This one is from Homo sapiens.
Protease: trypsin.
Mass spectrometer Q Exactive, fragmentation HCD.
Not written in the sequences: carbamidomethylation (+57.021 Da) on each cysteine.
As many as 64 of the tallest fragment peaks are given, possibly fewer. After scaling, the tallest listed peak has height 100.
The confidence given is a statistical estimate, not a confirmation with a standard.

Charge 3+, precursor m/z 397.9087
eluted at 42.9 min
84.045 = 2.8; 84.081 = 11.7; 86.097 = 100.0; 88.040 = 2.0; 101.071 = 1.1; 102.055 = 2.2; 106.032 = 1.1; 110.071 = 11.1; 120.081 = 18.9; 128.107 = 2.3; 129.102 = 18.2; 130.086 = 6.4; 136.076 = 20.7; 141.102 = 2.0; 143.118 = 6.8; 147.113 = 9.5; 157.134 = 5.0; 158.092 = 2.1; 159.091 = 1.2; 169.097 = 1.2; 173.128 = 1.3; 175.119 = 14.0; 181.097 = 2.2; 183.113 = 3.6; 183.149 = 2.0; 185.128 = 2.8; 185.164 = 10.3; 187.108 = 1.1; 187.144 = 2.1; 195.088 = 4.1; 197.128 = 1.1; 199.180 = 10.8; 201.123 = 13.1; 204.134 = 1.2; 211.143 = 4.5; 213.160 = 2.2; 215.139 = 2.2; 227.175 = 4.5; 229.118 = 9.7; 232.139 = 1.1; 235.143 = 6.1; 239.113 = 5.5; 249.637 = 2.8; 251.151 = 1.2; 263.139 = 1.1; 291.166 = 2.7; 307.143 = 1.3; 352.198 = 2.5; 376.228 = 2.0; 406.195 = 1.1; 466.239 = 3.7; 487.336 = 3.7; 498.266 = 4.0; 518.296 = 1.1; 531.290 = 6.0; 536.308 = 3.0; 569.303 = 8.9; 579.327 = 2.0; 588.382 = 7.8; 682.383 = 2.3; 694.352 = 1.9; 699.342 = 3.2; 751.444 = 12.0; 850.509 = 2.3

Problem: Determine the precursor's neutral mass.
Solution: First m/z − 1.00728, then × 3: 1190.704 Da.

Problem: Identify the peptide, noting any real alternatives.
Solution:
#1 LDLVYTALKR (99%)

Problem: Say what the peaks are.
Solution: imm K-NH3 (84.081), imm L/I (86.097), imm D (88.040), imm Y (136.076), int AL-CO (157.134), y1-NH3 (158.092), y1 (175.119), int AL (185.128), int LV-CO (185.164), a2 (201.123), int LV (213.160), b2 (229.118), int VY-CO (235.143), int VY (263.139), y6 2+ (376.228), y4 (487.336), y5 (588.382), y6 (751.444), y7 (850.509)

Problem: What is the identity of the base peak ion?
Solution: m/z 86.097 is due to imm L/I, that is, the immonium ion of leucine or isoleucine.

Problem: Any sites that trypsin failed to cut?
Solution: missed=1; after K9.

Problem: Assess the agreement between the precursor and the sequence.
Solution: We calculate m/z 397.9080, so the error is +1.6 ppm.

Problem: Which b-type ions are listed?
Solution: b2.